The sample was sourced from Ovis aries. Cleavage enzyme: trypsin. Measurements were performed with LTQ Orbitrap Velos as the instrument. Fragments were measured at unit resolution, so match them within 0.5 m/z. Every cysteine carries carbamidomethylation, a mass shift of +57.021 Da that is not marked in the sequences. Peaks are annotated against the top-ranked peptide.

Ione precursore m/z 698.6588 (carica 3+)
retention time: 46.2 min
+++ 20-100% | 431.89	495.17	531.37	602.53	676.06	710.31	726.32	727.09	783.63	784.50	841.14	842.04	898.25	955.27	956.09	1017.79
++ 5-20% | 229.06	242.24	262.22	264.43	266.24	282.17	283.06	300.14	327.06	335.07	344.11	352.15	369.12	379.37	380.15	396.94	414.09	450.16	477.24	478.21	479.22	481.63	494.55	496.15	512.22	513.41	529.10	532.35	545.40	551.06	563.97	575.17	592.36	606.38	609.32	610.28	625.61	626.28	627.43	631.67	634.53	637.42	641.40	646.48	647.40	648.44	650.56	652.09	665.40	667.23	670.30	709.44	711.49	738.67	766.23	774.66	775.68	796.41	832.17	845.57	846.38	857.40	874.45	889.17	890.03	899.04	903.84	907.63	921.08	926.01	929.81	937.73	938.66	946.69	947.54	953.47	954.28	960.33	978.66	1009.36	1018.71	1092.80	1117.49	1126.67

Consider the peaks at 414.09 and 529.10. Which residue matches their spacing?
Gap 115.01: aspartate (D), residue mass 115.03.

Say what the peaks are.
- 262.22: y2
- 531.37: y4
- 646.48: y5
- 431.89: y7^2
- 545.40: y9^2
- 602.53: y10^2
- 676.06: y11^2
- 783.63: y13^2
- 841.14: y14^2
- 898.25: y15^2
- 955.27: y16^2
- 300.14: b3
- 414.09: b4
- 529.10: b5
- 282.17: b3-H2O
- 283.06: b3-NH3
- 512.22: b5-NH3
- 626.28: b6-NH3
- 726.32: y12^2 or b7-H2O
- 532.35: y4 isotope
- 627.43: b6-NH3 isotope

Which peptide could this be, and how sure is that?
ANNNDNTFNQVSEDLRSR
Probability correct: 99%
Close rivals: -

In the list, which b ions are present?
b3, b4 and b5.